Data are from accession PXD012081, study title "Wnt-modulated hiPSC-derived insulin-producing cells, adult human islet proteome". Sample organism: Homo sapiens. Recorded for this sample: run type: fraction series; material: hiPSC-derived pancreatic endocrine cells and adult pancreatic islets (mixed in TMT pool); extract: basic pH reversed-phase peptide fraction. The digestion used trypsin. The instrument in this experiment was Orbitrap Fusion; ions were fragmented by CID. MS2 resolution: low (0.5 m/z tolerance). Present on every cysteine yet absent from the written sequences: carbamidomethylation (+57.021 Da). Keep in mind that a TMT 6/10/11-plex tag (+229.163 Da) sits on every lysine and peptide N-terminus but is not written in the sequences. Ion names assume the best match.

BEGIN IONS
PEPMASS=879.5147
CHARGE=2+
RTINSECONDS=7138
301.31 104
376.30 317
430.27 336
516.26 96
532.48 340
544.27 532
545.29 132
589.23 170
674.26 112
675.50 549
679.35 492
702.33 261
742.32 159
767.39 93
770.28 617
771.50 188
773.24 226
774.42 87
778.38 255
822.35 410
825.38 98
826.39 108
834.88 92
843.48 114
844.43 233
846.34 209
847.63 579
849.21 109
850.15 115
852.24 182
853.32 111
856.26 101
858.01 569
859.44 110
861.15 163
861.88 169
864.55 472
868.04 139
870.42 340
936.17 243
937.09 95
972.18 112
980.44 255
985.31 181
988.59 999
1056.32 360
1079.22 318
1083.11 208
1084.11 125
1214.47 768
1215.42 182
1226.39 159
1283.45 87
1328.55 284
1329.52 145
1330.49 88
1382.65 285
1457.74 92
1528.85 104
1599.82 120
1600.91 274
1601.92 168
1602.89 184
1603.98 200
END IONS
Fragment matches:
| m/z | ion |
|---|---|
| 376.30 | y1 |
| 532.48 | y3 |
| 679.35 | y4 |
| 778.38 | y5 |
| 988.59 | y7 |
| 1214.47 | y9 |
| 1328.55 | y10 |
| 1457.74 | y11 |
| 301.31 | b1 |
| 430.27 | b2 |
| 544.27 | b3 |
| 770.28 | b5 |
| 980.44 | b7 |
| 1226.39 | b9 |
| 1283.45 | b10 |
| 1382.65 | b11 |
| 849.21 | b6-H2O |
| 516.26 | a3 |
| 742.32 | a5 |
| 870.42 | p-H2O++ |
| 545.29 | b3 M+1 |
| 1215.42 | y9 M+1 |
| 1329.52 | y10 M+1 |
Assignment: AENPEPLVFGVK
Estimated confidence: almost certain, 99%
Molecular formula: C76[13C]8H134N16[15N]2O22
Precursor error: +1.1 ppm
Bond coverage: 9 of 11
Source protein: Cadherin-17 (CDH17, Q12864)
Observed mass: 1757.015 Da
Residues whose order the peaks leave open: P4-E5, P6-L7